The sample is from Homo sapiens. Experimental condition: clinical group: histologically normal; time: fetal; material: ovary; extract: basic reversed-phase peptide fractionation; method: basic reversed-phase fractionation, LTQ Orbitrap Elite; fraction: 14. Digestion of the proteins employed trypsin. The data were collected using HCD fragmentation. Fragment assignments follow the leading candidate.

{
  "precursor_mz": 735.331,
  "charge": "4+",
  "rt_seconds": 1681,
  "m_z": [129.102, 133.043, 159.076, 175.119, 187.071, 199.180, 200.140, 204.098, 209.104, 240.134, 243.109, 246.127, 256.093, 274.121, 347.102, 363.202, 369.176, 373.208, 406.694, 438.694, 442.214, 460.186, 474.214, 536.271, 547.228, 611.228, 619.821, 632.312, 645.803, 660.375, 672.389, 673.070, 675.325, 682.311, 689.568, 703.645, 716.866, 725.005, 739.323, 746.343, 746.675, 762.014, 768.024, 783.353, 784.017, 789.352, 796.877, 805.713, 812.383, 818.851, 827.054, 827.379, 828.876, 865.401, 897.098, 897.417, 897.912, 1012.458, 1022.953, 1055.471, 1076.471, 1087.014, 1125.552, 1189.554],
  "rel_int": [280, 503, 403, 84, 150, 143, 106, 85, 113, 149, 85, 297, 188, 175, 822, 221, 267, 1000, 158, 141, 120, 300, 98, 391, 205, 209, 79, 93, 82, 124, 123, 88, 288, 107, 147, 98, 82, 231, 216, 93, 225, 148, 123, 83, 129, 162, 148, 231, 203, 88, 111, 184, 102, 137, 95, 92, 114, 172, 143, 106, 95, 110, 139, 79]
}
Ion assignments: 175.119 y1, 611.228 y4, 739.323 y5, 438.694 y6 2+, 474.214 y7 2+, 1076.471 y8, 1189.554 y9, 828.876 y13 2+, 897.417 y14 2+, 703.645 y17 3+, 746.343 y18 3+, 789.352 y19 3+, 827.054 y20 3+, 187.071 b2, 347.102 b3, 460.186 b4, 818.851 b14 2+, 547.228 y4-CH4SO, 675.325 y5-CH4SO, 442.214 y7-CH4SO 2+, 1012.458 y8-CH4SO, 1125.552 y9-CH4SO, 796.877 y13-CH4SO 2+, 865.401 y14-CH4SO 2+, 812.383 b7-H2O, 406.694 b7-H2O 2+, 1022.953 b18-H2O 2+, 159.076 a2, 133.043 Imm-C(cam), 746.675 y18 3+ iso1, 897.912 y14 2+ iso1
Leading candidate: DAC(+57.02)IIEKGEEHC(+57.02)GHLIEAHKEC(+57.02)M(+15.99)R
Estimated confidence: 99%
Not ruled out: -
Modified residues: carbamidomethylation on C3, carbamidomethylation on C12, carbamidomethylation on C22 and oxidation on M23
Theoretical neutral mass: 2937.2990 Da
Backbone bonds with an ion: 16 of 23
Protein: Cytochrome c oxidase copper chaperone (COX17, Q14061)
Organism: Homo sapiens